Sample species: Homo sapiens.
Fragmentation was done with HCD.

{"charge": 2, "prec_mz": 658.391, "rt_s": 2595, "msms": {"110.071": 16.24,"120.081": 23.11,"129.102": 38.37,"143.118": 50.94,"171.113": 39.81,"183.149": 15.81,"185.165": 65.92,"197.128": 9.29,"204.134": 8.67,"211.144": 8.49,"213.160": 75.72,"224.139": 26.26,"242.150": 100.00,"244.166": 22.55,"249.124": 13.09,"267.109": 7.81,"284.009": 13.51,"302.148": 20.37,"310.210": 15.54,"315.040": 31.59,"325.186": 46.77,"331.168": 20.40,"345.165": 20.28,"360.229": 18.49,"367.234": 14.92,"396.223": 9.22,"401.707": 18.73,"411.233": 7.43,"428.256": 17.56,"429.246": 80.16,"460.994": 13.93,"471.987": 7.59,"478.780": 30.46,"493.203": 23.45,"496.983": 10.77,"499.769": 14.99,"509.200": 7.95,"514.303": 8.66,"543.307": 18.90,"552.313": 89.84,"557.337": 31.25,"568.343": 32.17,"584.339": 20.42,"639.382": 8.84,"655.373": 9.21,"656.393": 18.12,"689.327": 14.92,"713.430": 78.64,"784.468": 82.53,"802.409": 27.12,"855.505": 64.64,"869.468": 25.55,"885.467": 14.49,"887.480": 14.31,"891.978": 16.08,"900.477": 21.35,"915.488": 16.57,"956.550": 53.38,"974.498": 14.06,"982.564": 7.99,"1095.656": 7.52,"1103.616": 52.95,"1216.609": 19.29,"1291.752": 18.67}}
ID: LVFTAAGVKPQGK 0.99
Elemental formula: C61H102N16O16
Intensity explained: 50%
Cleavages seen: 8 of 12
Order taken from the database: L1-V2, G7-V8, P10-Q11, G12-K13
Matched peaks:
  120.08 imm(F)
  129.10 y1-H2O
  185.17 a2
  204.13 y2
  213.16 b2
  249.12 int(FT)
  360.23 b3
  411.23 y4-H2O
  428.26 y9^2
  429.25 y4
  478.78 y10^2
  514.30 b5-H2O
  543.31 y11-H2O^2
  552.31 y11^2
  557.34 y5
  639.38 y6-NH3
  713.43 y7
  784.47 y8
  855.51 y9
  956.55 y10
  1103.62 y11